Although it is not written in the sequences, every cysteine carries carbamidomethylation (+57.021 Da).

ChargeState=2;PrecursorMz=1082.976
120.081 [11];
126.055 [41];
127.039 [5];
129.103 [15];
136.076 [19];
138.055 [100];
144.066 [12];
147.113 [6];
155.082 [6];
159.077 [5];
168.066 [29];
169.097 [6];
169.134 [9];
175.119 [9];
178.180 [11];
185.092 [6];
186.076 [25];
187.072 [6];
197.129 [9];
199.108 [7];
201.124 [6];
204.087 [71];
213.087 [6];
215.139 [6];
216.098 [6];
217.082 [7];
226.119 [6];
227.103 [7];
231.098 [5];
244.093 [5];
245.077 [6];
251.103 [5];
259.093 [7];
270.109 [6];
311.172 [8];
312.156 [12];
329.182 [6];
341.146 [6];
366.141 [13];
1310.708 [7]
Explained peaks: 147.113 (y1), 215.139 (b2), 329.182 (b3), 129.103 (y1-H2O), 197.129 (b2-H2O), 311.172 (b3-H2O), 312.156 (b3-NH3), 120.081 (imm(F)), 136.076 (imm(Y))
Leading candidate: ITNVSEEDSGEYFCLASN[Deamidated]K selected as M+1, 35% or something unlisted, 65%
Measured neutral mass: 2163.937 Da (M+1 peak)

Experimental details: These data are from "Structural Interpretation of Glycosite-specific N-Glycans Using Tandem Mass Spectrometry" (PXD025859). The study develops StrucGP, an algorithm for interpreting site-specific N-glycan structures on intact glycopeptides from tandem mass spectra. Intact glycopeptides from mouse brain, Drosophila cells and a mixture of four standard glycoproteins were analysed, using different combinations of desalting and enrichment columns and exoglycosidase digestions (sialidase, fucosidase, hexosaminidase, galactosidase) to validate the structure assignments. Sample details: organism: Mus musculus; material: brain; treatment: sialidase. Peptides were generated by digestion with trypsin. The peptide ions were fragmented by HCD; the mass spectrometer was Orbitrap Fusion Lumos.